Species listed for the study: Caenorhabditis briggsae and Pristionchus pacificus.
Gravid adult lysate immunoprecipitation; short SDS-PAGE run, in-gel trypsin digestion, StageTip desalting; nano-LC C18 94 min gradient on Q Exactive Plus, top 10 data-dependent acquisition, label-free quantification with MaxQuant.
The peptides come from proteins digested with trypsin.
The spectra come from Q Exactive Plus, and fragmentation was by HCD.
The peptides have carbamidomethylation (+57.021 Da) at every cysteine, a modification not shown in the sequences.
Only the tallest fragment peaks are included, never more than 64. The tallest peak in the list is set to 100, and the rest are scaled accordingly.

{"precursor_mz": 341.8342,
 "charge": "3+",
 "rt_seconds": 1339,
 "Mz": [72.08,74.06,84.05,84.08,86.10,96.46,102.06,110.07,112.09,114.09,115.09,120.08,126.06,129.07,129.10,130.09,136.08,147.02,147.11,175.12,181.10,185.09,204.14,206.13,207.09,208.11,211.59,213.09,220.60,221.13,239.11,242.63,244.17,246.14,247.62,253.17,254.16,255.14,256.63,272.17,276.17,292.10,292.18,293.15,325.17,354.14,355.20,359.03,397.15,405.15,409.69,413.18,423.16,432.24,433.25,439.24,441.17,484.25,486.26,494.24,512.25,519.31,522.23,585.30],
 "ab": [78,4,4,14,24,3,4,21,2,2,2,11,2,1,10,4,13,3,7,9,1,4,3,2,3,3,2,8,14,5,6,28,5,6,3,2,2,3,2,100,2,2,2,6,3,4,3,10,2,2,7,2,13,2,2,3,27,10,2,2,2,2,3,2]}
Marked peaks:
* 72.08 = immonium V
* 74.06 = immonium T
* 110.07 = immonium H
* 112.09 = immonium R-NH3
* 175.12 = y1
* 185.09 = internal PD-CO
* 213.09 = internal PD
* 239.11 = b2
* 242.63 = y4^2+
* 254.16 = y2-H2O
* 255.14 = y2-NH3
* 272.17 = y2
* 354.14 = b3
* 413.18 = a4
* 423.16 = b4-H2O
* 441.17 = b4
* 484.25 = y4
* 512.25 = p^2+
* 522.23 = b5-H2O
Best match: HTDSVPDPR 0.98
Modified residues: none
Intensity explained: 61%